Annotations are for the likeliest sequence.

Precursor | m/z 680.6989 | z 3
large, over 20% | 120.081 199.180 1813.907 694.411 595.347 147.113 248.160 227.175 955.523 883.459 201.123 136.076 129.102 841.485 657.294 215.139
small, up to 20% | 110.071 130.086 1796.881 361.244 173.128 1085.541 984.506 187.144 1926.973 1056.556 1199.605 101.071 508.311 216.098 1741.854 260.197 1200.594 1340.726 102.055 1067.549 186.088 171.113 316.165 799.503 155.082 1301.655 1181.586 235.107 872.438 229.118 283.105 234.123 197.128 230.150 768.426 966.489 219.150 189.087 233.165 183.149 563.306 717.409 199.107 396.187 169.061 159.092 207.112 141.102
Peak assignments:
y1+ 147.113
y2+ 248.160
y3+ 361.244
y4+ 508.311
y5+ 595.347
y6+ 694.411
y7+ 841.485
y8+ 955.523
y9+ 1056.556
y16+ 1813.907
y17+ 1926.973
b2+ 227.175
b7+ 768.426
b8+ 883.459
b9+ 984.506
b10+ 1085.541
b11+ 1199.605
y1-H2O+ 129.102
y1-NH3+ 130.086
y2-H2O+ 230.150
y16-NH3+ 1796.881
b9-H2O+ 966.489
b10-H2O+ 1067.549
b11-H2O+ 1181.586
a2+ 199.180
internal AN 186.088
internal IT-CO 187.144
internal IT-H2O 197.128
internal SF-CO 207.112
internal IT 215.139
internal TN 216.098
internal SF 235.107
imm. E 102.055
imm. F 120.081
Top candidate: LLANREADTTNFVSFITK - confident
Modified residues: none | Calculated monoisotopic mass: 2039.0688 Da | Precursor error: +3.0 ppm | Share of listed intensity explained: 74% | Protein's organism: Danio rerio | Neutral mass: 2039.075 Da | Residues the ladder does not order: A3-A7

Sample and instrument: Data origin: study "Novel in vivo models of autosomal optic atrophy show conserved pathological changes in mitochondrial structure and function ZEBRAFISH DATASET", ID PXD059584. Taxonomy: Danio rerio. The sample: material: larval heads. The digesting enzyme was trypsin. Run on Q Exactive. Note that fragments of known charge are reported as if singly charged.